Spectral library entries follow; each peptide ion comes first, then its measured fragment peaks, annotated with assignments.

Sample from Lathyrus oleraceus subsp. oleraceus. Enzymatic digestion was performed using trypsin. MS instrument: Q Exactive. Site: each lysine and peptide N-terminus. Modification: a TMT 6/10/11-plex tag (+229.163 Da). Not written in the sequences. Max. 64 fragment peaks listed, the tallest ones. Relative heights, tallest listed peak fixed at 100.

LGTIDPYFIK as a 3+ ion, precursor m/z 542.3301
729.434 : 100 <b5>
376.275 : 56 <y1>
489.360 : 44 <y2>
501.323 : 41 <b3>
253.245 : 35
636.428 : 34 <y3>
255.259 : 31
120.081 : 28 <immonium F>
230.170 : 27 <cleaved tag>
257.258 : 26
614.407 : 16 <b4>
136.076 : 15 <immonium Y>
233.128 : 15 <int. PY-CO>
259.264 : 13
473.328 : 12 <a3>
400.275 : 11 <b2>
343.254 : 10 <b1>
586.412 : 8 <a4>
483.313 : 8 <b3-H2O>
799.490 : 7 <y4>
315.259 : 6 <a1>
457.298 : 6
961.554 : 6 <a7>
826.487 : 5 <b6>
261.123 : 5 <int. PY>
989.549 : 5 <b7>
233.165 : 4
657.450 : 4
631.434 : 4
596.396 : 4 <b4-H2O>
185.092 : 3 <int. DP-CO>
711.423 : 3 <b5-H2O>
568.401 : 3
196.060 : 3
728.431 : 3
375.272 : 2
116.071 : 2
283.144 : 2
229.118 : 2 <int. ID>
173.149 : 2
359.249 : 2 <y1-NH3>
331.254 : 2
213.087 : 1 <int. DP>
738.508 : 1
188.160 : 1
186.153 : 1
488.358 : 1
570.380 : 1
683.429 : 1
782.494 : 1
351.311 : 1
386.260 : 1
429.302 : 1
250.673 : 1
896.540 : 1 <y5>
455.318 : 1
635.424 : 1
408.192 : 1 <int. PYF>
500.315 : 1
248.181 : 1
Confidence: almost certain

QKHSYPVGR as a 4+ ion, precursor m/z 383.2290
824.551 : 100 <a3>
715.487 : 83 <b2>
259.266 : 81
230.170 : 76 <cleaved tag>
428.262 : 73 <y4>
255.257 : 64
687.490 : 58 <a2>
253.245 : 55
261.269 : 48
110.072 : 44 <immonium H>
136.076 : 38 <immonium Y>
852.545 : 37 <b3>
331.208 : 24 <y3>
169.134 : 22 <int. PV-CO>
175.119 : 21 <y1>
911.581 : 16
330.233 : 13 <a1>
1508.543 : 11
197.129 : 11 <int. PV>
232.140 : 11 <y2>
358.228 : 11 <b1>
470.293 : 10 <b4^2>
497.333 : 10
313.864 : 9 <b4^3>
215.114 : 8 <y2-NH3>
158.092 : 8 <y1-NH3>
247.197 : 8
1088.951 : 8
1051.272 : 8
214.634 : 8 <y4^2>
996.259 : 7
357.746 : 7
343.749 : 7
558.358 : 7
655.391 : 6
413.280 : 6
784.210 : 6
411.234 : 6 <y4-NH3>
717.038 : 6
375.256 : 6
313.244 : 6
723.963 : 6
461.290 : 6 <b4-H2O^2>
223.107 : 6
279.663 : 6
314.180 : 5 <y3-NH3>
173.149 : 5
330.270 : 5
530.365 : 5
626.155 : 5
667.420 : 5
298.529 : 5
546.769 : 5
307.860 : 5
430.557 : 5
352.882 : 5
274.161 : 5
188.160 : 4
165.621 : 4
300.358 : 4
116.071 : 4
304.533 : 4
216.149 : 4
171.115 : 4
Confidence: almost certain

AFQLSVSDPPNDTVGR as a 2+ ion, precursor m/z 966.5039
253.248 : 100
255.253 : 82
855.431 : 73 <y8>
257.260 : 66
230.170 : 64 <cleaved tag>
259.267 : 35
762.437 : 35
828.440 : 28
576.334 : 23 <b3>
458.256 : 21
601.406 : 20
700.382 : 20
432.256 : 17 <y4>
463.309 : 15
927.504 : 14
344.213 : 13
376.275 : 13
448.276 : 13 <b2>
771.418 : 12
430.260 : 12 <b2-H2O>
838.406 : 11 <y8-NH3>
543.346 : 10
899.517 : 10
571.340 : 9
110.072 : 8
273.212 : 8 <a1>
776.451 : 8 <b5>
175.119 : 8 <y1>
672.388 : 8 <b4-NH3>
1077.577 : 8 <b8>
186.153 : 7
689.418 : 7 <b4>
594.348 : 6
424.183 : 6 <int. DPPN>
1169.638 : 5
1694.605 : 5
891.481 : 5
173.150 : 5
188.160 : 4
548.339 : 4 <a3>
795.397 : 4
758.442 : 4 <b5-H2O>
699.332 : 4
316.217 : 4
1926.208 : 4
1615.791 : 4
525.231 : 4 <int. PPNDT>
465.304 : 3
665.385 : 3
351.311 : 3
420.279 : 3 <a2>
1638.376 : 3
1591.529 : 3
1055.405 : 3
624.298 : 3 <int. PPNDTV>
661.327 : 3 <y6>
837.420 : 3 <y8-H2O>
874.473 : 3
327.130 : 3 <int. PND>
1005.560 : 3
1373.288 : 3
523.037 : 3
388.231 : 3
309.156 : 3 <int. PPN>
Confidence: almost certain

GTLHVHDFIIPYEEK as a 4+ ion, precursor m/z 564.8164
989.537 : 100 <b7>
638.382 : 42 <b4>
1136.605 : 39 <b8>
1108.610 : 28 <a8>
737.451 : 27 <b5>
253.248 : 26
376.276 : 22 <y1>
255.253 : 20
110.072 : 19 <immonium H>
505.319 : 18 <y2>
634.361 : 18 <y3>
230.170 : 17 <cleaved tag>
501.324 : 16 <b3>
874.509 : 16 <b6>
259.269 : 15
253.093 : 15 <int. HD>
233.128 : 12 <int. PY-CO>
846.515 : 12 <a6>
1249.689 : 11 <b9>
797.425 : 10 <y4>
1221.692 : 10 <a9>
610.388 : 9 <a4>
473.329 : 7 <a3>
120.081 : 7 <immonium F>
616.351 : 6 <y3-H2O>
894.478 : 5 <y5>
136.075 : 5 <immonium Y>
1005.519 : 5
487.308 : 5 <y2-H2O>
388.239 : 5 <b2>
352.161 : 5 <int. VHD>
261.123 : 4 <int. PY>
400.161 : 4 <int. HDF>
943.584 : 3
543.333 : 3
709.456 : 3 <a5>
382.151 : 3
175.119 : 3
372.168 : 2
443.282 : 2
501.297 : 2
606.345 : 2
513.247 : 2 <int. HDFI>
971.524 : 2 <b7-H2O>
555.310 : 2
428.157 : 2
237.134 : 2 <int. HV>
1690.910 : 2
494.770 : 2
733.454 : 2
281.089 : 2
359.213 : 2
1076.558 : 2
345.197 : 2
631.339 : 2
429.313 : 2
1209.677 : 1
489.361 : 1
686.395 : 1
235.108 : 1
485.250 : 1
390.165 : 1 <int. PYE>
458.281 : 1
181.108 : 1
Confidence: almost certain